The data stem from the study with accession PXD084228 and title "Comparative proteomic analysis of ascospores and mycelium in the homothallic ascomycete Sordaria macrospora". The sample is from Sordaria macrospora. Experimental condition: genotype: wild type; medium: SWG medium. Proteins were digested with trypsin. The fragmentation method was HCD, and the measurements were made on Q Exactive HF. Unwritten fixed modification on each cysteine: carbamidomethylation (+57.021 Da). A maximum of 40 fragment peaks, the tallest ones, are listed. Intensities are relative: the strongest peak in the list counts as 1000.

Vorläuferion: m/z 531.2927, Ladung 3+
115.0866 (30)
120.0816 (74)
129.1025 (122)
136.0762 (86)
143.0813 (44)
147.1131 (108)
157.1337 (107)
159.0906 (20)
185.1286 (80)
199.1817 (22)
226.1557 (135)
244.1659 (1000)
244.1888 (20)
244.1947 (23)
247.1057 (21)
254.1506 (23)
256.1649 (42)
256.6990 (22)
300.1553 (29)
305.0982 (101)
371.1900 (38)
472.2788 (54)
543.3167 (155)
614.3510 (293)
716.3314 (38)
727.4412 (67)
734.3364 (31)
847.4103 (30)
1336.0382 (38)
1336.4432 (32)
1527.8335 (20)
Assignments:
mz,ion
147.1131,y(1) +K
244.1659,y(2) +P
472.2788,y(4) +LD
543.3167,y(5) +A
614.3510,y(6) +A
727.4412,y(7) +I
129.1025,y(1)-H2O
226.1557,y(2)-H2O
254.1506,b(3)-H2O
734.3364,b(7)-H2O
115.0866,internal AA-CO
143.0813,internal AA
157.1337,internal IA-CO
185.1286,internal IA
256.1649,internal IAA
300.1553,internal ALD
136.0762,Y immonium
Putative peptide: LGTEYTSLIAALDPK [0.90]
Modified residues: none
Error: +3.6 ppm
Explained intensity: 83%
Bonds covered: 6 of 14
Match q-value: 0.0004
Source protein: NAD-specific glutamate dehydrogenase (SMACR_01896, A0A8S8ZTD9)
Location: 423-437
Protein's organism: Sordaria macrospora
Neutral mass: 1590.856 Da
Stretches of unproven order: L1-L8, L12-D13